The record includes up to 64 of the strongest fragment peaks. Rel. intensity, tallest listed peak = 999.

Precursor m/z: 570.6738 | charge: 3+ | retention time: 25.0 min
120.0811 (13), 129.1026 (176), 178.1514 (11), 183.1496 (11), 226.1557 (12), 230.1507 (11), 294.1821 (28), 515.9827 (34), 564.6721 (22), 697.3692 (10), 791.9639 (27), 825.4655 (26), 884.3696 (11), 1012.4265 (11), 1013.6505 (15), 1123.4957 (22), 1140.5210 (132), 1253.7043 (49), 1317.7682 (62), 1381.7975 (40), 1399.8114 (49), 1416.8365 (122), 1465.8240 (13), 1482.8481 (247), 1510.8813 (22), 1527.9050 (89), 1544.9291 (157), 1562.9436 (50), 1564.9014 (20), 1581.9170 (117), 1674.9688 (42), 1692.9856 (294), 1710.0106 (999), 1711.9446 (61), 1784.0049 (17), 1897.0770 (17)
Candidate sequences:
1) KVTKAAGTKKQFQKF [99%]
PTMs: none
Molecular formula: C79H132N22O20
Calculated mass: 1708.9988 Da
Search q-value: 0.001
Neutral mass: 1709.000 Da
Stretches of unproven order: A5-K9, Q11-Q13
Explained peaks: immonium F 120.0811, y2 294.1821, precursor-H2O(3+) 564.6721, y5 697.3692, y6 825.4655, b10 1013.6505, y11 1253.7043, y12 1381.7975, b13-NH3 1399.8114, b13 1416.8365, y13-NH3 1465.8240, y13 1482.8481, b14-NH3 1527.9050, b14 1544.9291, y14-NH3 1564.9014, y14 1581.9170, precursor 1710.0106

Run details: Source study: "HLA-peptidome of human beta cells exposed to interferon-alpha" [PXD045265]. Organism(s): Homo sapiens. Sample details: strain: ECN90 beta-cell line; material: pancreatic beta cells; treatment: interferon-alpha; fraction: odd HPLC fractions pool. No protease digestion was performed before the peptides were measured. Spectrometer: Q Exactive HF.